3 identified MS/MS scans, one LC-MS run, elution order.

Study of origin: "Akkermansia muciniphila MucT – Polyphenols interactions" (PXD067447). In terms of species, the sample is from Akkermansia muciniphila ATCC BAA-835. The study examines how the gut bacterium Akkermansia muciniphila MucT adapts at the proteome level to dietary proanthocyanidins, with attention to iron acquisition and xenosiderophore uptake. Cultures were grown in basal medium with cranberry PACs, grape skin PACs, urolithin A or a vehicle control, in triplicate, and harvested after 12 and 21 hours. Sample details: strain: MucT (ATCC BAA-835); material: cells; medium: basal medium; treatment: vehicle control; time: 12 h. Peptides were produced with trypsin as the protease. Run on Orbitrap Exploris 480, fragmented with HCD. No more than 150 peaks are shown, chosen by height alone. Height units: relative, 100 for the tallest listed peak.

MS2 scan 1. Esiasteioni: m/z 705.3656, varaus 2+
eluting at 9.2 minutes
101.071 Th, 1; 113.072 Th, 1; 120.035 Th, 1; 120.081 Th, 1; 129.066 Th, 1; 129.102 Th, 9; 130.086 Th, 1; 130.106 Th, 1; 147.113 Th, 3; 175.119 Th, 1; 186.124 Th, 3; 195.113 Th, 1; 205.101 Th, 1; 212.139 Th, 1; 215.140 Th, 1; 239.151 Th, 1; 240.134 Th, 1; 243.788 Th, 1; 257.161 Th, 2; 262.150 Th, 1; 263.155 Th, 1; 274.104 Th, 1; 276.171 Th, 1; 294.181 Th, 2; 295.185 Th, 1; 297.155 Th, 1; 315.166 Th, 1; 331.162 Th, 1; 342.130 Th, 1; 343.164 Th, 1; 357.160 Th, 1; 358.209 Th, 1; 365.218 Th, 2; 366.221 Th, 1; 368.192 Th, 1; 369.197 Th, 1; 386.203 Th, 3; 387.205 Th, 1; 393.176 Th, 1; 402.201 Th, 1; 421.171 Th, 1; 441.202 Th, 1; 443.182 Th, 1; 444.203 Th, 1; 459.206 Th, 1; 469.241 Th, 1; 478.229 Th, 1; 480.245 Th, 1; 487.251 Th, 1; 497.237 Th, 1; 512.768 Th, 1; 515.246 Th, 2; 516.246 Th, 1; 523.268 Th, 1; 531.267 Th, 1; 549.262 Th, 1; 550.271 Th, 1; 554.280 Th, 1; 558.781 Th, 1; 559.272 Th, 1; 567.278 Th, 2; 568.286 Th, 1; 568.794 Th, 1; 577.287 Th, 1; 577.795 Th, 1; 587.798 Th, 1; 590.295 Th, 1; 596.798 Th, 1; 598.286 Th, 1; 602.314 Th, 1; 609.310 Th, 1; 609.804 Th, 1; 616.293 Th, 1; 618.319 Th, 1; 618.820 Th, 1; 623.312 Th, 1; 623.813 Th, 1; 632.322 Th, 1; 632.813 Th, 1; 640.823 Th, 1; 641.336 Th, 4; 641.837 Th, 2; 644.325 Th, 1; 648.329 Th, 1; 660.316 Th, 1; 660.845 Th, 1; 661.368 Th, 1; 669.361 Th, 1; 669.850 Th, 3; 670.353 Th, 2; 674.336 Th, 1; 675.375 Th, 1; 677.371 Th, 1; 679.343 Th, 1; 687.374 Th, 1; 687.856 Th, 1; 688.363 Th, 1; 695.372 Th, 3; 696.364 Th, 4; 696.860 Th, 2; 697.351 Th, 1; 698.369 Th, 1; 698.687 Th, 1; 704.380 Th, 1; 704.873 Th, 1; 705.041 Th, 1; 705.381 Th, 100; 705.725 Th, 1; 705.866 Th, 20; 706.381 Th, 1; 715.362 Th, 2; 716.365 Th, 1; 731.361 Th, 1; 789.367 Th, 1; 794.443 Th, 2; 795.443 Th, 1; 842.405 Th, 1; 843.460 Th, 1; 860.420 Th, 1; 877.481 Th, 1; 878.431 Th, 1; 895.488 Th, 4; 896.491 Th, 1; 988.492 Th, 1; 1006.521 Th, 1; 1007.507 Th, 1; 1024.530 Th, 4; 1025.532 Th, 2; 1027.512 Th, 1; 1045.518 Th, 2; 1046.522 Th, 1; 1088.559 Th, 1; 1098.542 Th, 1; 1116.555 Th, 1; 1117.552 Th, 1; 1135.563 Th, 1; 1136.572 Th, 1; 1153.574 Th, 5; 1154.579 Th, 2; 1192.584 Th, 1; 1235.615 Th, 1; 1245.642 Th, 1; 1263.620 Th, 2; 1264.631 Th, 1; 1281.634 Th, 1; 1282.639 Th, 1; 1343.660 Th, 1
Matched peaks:
- 147.113: y1 +K
- 294.181: y2 +F
- 365.218: y3 +A
- 480.245: y4 +D
- 567.278: y5 +S
- 695.372: y6 +K
- 794.443: y7 +V
- 895.488: y8 +T
- 1024.530: y9 +E
- 512.768: y9^2+
- 1153.574: y10 +E
- 577.287: y10^2+
- 641.336: y11^2+ +K
- 669.850: y12^2+ +G
- 129.066: b2 +AG
- 257.161: b3 +K
- 386.203: b4 +E
- 515.246: b5 +E
- 616.293: b6 +T
- 715.362: b7 +V
- 843.460: b8 +K
- 1045.518: b10 +SD
- 1116.555: b11 +A
- 558.781: b11^2+
- 1263.620: b12 +F
- 129.102: y1-18
- 130.086: y1-17
- 276.171: y2-18
- 549.262: y5-18
- 877.481: y8-18
- 1006.521: y9-18
- 1007.507: y9-17
- 1135.563: y10-18
- 660.845: y12-18^2+
- 239.151: b3-18
- 240.134: b3-17
- 368.192: b4-18
- 497.237: b5-18
- 598.286: b6-18
- 697.351: b7-18
- 1027.512: b10-18
- 1098.542: b11-18
- 623.312: b12-18^2+
- 101.071: a2
- 358.209: a4
- 487.251: a5
- 1088.559: a11
- 696.364: precursor-18^2+
- 186.124: GK internal
- 274.104: SDA internal
- 297.155: GKE-18 internal
- 315.166: GKE internal
- 331.162: KSD internal
- 402.201: KSDA internal
- 421.171: SDAF internal
- 459.206: EETV internal
- 120.081: imm(F)
- 130.106: y1-18 iso1
- 295.185: y2 iso1
- 366.221: y3 iso1
- 369.197: b4-18 iso1
- 387.205: b4 iso1
- 516.246: b5 iso1
- 550.271: y5-18 iso1
- 568.286: y5 iso1
- 623.813: b12-18^2+ iso1
- 641.837: y11^2+ iso1
- 670.353: y12^2+ iso1
- 696.860: precursor-18^2+ iso1
- 716.365: b7 iso1
- 795.443: y7 iso1
- 896.491: y8 iso1
- 1025.532: y9 iso1
- 1046.522: b10 iso1
- 1117.552: b11 iso1
- 1136.572: y10-18 iso1
- 1154.579: y10 iso1
- 1264.631: b12 iso1
Match: AGKEETVKSDAFK (prob. 99%)

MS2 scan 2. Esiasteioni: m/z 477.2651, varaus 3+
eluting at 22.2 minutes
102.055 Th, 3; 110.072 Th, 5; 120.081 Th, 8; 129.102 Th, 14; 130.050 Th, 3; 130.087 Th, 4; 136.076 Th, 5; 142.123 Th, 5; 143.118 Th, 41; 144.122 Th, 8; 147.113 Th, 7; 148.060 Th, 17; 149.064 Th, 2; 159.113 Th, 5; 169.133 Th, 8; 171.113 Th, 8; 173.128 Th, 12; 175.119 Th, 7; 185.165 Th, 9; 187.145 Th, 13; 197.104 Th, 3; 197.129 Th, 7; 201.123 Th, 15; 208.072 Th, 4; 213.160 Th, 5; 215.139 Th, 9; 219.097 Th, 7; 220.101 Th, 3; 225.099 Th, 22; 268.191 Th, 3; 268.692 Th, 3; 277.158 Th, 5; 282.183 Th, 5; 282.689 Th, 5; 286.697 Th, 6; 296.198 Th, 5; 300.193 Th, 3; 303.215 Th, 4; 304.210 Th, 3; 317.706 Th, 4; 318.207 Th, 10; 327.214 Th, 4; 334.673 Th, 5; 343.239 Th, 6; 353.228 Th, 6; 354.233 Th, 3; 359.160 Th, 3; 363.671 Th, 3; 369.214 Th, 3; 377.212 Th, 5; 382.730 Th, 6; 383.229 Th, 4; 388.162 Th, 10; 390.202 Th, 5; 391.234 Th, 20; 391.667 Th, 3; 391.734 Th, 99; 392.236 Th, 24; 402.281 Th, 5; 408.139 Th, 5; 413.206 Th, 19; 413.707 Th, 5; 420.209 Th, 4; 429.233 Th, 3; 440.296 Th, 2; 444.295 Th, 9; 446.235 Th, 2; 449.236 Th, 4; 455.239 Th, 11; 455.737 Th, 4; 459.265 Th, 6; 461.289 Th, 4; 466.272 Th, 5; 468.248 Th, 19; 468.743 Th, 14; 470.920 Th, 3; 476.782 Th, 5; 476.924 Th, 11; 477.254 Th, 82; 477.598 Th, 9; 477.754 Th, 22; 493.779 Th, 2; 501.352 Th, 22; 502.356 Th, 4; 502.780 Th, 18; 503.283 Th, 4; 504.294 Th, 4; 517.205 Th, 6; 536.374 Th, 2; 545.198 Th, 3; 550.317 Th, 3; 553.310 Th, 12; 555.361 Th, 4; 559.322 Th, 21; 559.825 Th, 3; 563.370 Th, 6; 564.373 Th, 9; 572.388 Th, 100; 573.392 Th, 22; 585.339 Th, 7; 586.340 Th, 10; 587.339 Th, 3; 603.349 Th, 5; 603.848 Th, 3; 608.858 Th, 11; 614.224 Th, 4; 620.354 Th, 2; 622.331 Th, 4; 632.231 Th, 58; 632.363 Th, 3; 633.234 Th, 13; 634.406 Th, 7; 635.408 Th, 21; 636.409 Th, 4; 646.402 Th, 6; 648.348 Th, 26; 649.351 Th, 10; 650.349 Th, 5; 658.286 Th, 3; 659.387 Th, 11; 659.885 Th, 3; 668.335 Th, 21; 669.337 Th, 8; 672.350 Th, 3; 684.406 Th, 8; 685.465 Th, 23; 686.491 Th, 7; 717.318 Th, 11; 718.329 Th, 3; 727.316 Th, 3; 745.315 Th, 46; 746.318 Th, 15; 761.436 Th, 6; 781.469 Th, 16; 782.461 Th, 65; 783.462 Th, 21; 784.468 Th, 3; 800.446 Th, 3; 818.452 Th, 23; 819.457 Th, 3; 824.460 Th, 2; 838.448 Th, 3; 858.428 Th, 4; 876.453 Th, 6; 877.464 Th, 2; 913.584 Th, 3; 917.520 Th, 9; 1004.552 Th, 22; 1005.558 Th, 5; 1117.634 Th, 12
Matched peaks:
- 147.113: y1 +K
- 402.281: y3 +RV
- 501.352: y4 +V
- 572.388: y5 +A
- 286.697: y5^2+
- 343.239: y6^2+ +I
- 913.584: y8 +DI
- 603.349: y10^2+ +YE
- 225.099: b2 +SH
- 388.162: b3 +Y
- 517.205: b4 +E
- 632.231: b5 +D
- 745.315: b6 +I
- 129.102: y1-18
- 130.087: y1-17
- 555.361: y5-17
- 614.224: b5-18
- 197.104: a2
- 717.318: a6
- 327.214: AVR internal
- 408.139: YED internal
- 440.296: IAVR internal
- 545.198: HYED internal
- 102.055: imm(E)
- 110.072: imm(H)
- 136.076: imm(Y)
- 502.356: y4 iso1
- 573.392: y5 iso1
- 603.848: y10^2+ iso1
- 633.234: b5 iso1
- 746.318: b6 iso1
Match: SHYEDIIAVRVK (prob. 99%)
Looks chimeric with: ITVLSVGDGKWKK [z=3] - b2 215.139, y3 461.289, y5 646.402, y6 761.436, y7 818.452, y8 917.520, y9 1004.552, y10 1117.634

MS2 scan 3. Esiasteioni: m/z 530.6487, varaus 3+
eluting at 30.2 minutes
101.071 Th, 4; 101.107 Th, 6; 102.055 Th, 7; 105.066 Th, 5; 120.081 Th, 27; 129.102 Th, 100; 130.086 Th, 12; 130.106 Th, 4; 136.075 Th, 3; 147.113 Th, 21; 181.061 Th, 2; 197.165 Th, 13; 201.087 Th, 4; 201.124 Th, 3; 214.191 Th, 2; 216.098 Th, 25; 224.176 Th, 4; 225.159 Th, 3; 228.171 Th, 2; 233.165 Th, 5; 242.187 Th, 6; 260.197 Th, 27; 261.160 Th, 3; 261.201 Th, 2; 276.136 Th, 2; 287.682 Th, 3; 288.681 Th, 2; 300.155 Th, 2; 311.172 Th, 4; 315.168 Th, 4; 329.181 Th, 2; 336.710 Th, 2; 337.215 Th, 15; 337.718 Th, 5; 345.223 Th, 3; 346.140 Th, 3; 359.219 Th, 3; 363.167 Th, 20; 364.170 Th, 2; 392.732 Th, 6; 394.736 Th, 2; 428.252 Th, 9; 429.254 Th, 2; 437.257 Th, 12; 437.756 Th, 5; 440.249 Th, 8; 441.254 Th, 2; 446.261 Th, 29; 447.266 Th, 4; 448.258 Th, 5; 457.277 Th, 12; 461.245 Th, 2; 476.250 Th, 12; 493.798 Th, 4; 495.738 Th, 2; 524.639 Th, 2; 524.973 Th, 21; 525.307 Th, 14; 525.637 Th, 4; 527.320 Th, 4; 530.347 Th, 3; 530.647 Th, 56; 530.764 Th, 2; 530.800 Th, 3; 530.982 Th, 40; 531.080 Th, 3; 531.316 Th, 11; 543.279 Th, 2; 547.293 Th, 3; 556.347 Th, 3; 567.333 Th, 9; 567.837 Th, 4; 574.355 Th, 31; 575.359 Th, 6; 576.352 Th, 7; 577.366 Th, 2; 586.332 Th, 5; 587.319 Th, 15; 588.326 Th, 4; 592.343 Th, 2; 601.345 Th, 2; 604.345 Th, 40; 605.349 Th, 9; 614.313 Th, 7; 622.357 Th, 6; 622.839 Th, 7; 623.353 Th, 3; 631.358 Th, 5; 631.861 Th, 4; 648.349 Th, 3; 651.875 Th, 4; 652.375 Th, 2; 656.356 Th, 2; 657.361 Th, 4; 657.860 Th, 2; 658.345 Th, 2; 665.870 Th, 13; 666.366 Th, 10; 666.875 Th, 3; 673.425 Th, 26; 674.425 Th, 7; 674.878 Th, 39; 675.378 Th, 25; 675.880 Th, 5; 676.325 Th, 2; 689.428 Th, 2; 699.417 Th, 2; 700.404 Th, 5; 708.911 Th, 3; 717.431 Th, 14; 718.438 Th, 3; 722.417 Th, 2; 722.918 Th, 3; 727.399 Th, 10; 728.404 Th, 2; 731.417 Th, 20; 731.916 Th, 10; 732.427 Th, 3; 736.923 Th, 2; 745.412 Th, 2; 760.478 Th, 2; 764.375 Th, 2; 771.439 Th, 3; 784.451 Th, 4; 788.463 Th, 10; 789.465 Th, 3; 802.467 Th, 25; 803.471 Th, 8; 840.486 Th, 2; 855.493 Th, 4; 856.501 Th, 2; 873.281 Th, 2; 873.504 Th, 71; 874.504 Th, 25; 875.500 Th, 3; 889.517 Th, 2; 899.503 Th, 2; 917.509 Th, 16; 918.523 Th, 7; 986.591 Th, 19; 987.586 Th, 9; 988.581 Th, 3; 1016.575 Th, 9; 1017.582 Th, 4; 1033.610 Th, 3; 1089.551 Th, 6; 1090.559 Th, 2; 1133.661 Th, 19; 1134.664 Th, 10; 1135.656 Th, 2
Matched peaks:
- 147.113: y1 +K
- 260.197: y2 +L
- 446.261: y4 +GE
- 574.355: y5 +K
- 287.682: y5^2+
- 673.425: y6 +V
- 337.215: y6^2+
- 802.467: y7 +E
- 873.504: y8 +A
- 437.257: y8^2+
- 986.591: y9 +I
- 493.798: y9^2+
- 1133.661: y10 +F
- 567.333: y10^2+
- 631.358: y11^2+ +Q
- 674.878: y12^2+ +S
- 731.417: y13^2+ +I
- 242.187: b2 +KI
- 457.277: b4 +SQ
- 604.345: b5 +F
- 717.431: b6 +I
- 359.219: b6^2+
- 788.463: b7 +A
- 394.736: b7^2+
- 917.509: b8 +E
- 1016.575: b9 +V
- 601.345: b11^2+ +KG
- 665.870: b12^2+ +E
- 722.417: b13^2+ +L
- 129.102: y1-18
- 130.086: y1-17
- 428.252: y4-18
- 556.347: y5-18
- 784.451: y7-18
- 392.732: y7-18^2+
- 855.493: y8-18
- 622.357: y11-18^2+
- 224.176: b2-18
- 225.159: b2-17
- 440.249: b4-17
- 586.332: b5-18
- 587.319: b5-17
- 699.417: b6-18
- 700.404: b6-17
- 771.439: b7-17
- 899.503: b8-18
- 592.343: b11-18^2+
- 657.361: b12-17^2+
- 101.107: a1
- 214.191: a2
- 576.352: a5
- 889.517: a8
- 988.581: a9
- 524.639: precursor-18^3+
- 524.973: precursor-17^3+
- 530.647: precursor^3+
- 201.087: AE internal
- 201.124: IS internal
- 216.098: SQ internal
- 228.171: VK internal
- 233.165: FI-28 internal
- 261.160: FI internal
- 276.136: QF internal
- 300.155: AEV internal
- 311.172: ISQ-18 internal
- 315.168: KGE internal
- 329.181: ISQ internal
- 363.167: SQF internal
- 476.250: ISQF internal
- 101.071: imm(Q)
- 102.055: imm(E)
- 120.081: imm(F)
- 130.106: y1-18 iso1
- 261.201: y2 iso1
- 337.718: y6^2+ iso1
- 364.170: SQF internal iso1
- 429.254: y4-18 iso1
- 437.756: y8^2+ iso1
- 441.254: b4-17 iso1
- 447.266: y4 iso1
- 525.307: precursor-17^3+ iso1
- 525.637: precursor-17^3+ iso2
- 530.982: precursor^3+ iso1
- 531.316: precursor^3+ iso2
- 567.837: y10^2+ iso1
- 575.359: y5 iso1
- 588.326: b5-17 iso1
- 605.349: b5 iso1
- 631.861: y11^2+ iso1
- 657.860: b12-17^2+ iso1
- 666.366: b12^2+ iso1
- 674.425: y6 iso1
- 675.378: y12^2+ iso1
- 675.880: y12^2+ iso2
- 718.438: b6 iso1
- 722.918: b13^2+ iso1
- 731.916: y13^2+ iso1
- 789.465: b7 iso1
- 803.471: y7 iso1
- 856.501: y8-18 iso1
- 874.504: y8 iso1
- 875.500: y8 iso2
- 987.586: y9 iso1
- 1017.582: b9 iso1
- 1134.664: y10 iso1
Match: KISQFIAEVKGELK (prob. 99%)